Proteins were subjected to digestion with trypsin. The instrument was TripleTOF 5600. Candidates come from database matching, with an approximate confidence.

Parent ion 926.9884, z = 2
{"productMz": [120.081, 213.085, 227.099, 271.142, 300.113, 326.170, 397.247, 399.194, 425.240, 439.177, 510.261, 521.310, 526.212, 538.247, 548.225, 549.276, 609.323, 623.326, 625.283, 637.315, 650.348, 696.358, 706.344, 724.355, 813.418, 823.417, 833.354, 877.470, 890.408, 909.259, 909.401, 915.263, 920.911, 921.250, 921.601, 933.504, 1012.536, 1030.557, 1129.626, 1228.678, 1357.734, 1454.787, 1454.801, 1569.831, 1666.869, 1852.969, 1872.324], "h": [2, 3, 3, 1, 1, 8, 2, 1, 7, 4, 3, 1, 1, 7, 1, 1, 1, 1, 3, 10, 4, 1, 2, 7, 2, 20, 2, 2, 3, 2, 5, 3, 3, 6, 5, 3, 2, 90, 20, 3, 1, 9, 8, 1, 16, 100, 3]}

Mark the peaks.
510.26 -> y4, 933.50 -> y8, 1030.56 -> y9 +P, 1129.63 -> y10 +V, 1228.68 -> y11 +V, 1357.73 -> y12 +E, 1454.79 -> y13 +P, 1569.83 -> y14 +D, 1666.87 -> y15 +P, 399.19 -> b4, 625.28 -> b6 +PE, 724.36 -> b7 +V, 823.42 -> b8 +V, 1012.54 -> y9-H2O, 706.34 -> b7-H2O, 696.36 -> a7, 1852.97 -> precursor, 213.09 -> internal-PD, 326.17 -> internal-PEV, 425.24 -> internal-PEVV, 521.31 -> internal-PPNVL, 637.32 -> internal-PDPEVV, 650.35 -> internal-PPNVLE

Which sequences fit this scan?
1. VSPDPEVVPPNVLEYAK: near certain, 98%

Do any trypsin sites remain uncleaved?
Zero.